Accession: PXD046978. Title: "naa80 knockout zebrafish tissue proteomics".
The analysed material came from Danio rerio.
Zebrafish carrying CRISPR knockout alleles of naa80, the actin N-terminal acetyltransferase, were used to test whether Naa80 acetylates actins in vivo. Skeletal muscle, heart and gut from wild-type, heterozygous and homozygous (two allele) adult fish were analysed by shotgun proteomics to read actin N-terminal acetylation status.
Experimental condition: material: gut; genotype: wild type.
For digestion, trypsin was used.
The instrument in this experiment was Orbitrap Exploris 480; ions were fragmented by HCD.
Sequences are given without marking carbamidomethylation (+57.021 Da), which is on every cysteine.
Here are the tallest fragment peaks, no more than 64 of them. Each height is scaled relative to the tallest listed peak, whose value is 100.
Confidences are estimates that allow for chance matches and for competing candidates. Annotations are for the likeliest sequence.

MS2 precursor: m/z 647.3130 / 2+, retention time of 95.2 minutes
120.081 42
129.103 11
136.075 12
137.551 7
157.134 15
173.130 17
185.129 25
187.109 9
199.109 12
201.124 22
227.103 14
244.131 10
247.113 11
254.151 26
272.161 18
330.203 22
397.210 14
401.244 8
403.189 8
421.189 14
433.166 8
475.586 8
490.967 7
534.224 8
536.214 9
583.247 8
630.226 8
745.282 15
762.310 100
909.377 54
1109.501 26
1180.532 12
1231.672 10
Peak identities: y3 421.189, y4 536.214, y6 762.310, y7 909.377, y9 1109.501, y10 1180.532, b2 185.129, b3 272.161, y6-NH3 745.282, b3-H2O 254.151, a2 157.134, int(SL-CO) 173.130, int(PE-CO) 199.109, int(SL) 201.124, int(PE) 227.103, immonium F 120.081
Peptide candidates:
1) IASLFPEDMDR (0.99)
Mods: none; Formula: C56H88N14O19S; Monoisotopic mass: 1292.6071 Da; Error: +3.4 ppm; Matched intensity: 71%; Backbone bonds with an ion: 7 of 10; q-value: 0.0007; Organism: Danio rerio; Neutral mass: 1292.611 Da